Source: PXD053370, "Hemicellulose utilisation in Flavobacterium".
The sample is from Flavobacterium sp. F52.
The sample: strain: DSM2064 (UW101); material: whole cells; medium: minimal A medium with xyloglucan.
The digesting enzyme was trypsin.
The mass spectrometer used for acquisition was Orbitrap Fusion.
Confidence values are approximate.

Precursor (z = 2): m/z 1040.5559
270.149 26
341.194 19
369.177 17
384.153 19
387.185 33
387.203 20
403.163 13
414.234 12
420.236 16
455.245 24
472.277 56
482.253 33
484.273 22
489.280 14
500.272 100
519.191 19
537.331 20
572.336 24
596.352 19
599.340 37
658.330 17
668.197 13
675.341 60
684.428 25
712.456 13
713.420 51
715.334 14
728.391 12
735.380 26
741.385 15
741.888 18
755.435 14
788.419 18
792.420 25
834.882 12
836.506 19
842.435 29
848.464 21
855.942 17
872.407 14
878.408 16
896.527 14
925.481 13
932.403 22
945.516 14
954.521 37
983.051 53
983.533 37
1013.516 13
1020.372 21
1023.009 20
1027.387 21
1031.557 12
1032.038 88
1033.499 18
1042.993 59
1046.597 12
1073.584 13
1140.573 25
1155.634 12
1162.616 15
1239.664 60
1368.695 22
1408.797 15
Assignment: DGTILVLEVQSHIGENTVR
Certainty: toss-up
Next best: DGTLLVLEVQSHIGENTVR (toss-up)
Mass alone cannot separate the I and L versions.
Peak annotations, taking the likeliest candidate: y4 (489.280), y6 (675.341), y7 (788.419), y8 (925.481), y10 (1140.573), y11 (1239.664), y12 (1368.695), y13++ (741.385), y17++ (954.521), y18++ (983.051), b4 (387.185), b5 (500.272), b6 (599.340), b11 (1155.634), y17-H2O++ (945.516), b4-H2O (369.177), b5-H2O (482.253), a5 (472.277), p-H2O++ (1031.557), p-NH3++ (1032.038), y13++ 13C (741.888)